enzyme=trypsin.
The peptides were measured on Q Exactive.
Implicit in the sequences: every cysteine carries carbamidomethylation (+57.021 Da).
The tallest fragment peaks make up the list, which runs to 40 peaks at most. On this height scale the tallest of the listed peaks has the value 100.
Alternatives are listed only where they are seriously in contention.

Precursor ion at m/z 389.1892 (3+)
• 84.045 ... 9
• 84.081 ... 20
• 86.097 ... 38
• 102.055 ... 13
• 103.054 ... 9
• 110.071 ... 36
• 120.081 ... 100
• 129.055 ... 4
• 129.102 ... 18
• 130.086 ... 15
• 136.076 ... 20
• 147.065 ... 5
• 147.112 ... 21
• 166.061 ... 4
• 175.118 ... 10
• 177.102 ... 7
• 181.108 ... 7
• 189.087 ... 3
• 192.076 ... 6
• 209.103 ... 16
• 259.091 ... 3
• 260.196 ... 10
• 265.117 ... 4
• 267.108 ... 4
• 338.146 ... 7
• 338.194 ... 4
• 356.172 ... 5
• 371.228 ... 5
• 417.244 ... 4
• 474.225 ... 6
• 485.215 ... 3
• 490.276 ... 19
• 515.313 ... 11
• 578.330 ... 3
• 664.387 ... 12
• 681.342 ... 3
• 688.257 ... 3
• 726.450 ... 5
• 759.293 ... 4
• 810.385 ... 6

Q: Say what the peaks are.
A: 147.11 (y1) | 260.20 (y2) | 681.34 (y5) | 810.39 (y6) | 474.23 (y7²⁺) | 356.17 (b3) | 485.22 (b4) | 129.10 (y1-H2O) | 130.09 (y1-NH3) | 371.23 (y3-H2O) | 181.11 (internal AH-CO) | 209.10 (internal AH) | 259.09 (internal EE) | 267.11 (internal HE) | 338.15 (internal AHE) | 84.05 (imm. E-H2O) | 84.08 (imm. K-NH3) | 86.10 (imm. L/I) | 102.06 (imm. E) | 110.07 (imm. H) | 120.08 (imm. F) | 136.08 (imm. Y)

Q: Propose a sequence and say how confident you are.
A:
#1 FAHEYEELK [99%]

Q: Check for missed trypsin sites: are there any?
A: No site was missed.

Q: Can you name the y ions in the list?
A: y1, y2, y5, y6 and y7.

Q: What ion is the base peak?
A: m/z 120.081, ion imm. F, the immonium ion of phenylalanine.

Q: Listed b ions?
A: b3 and b4.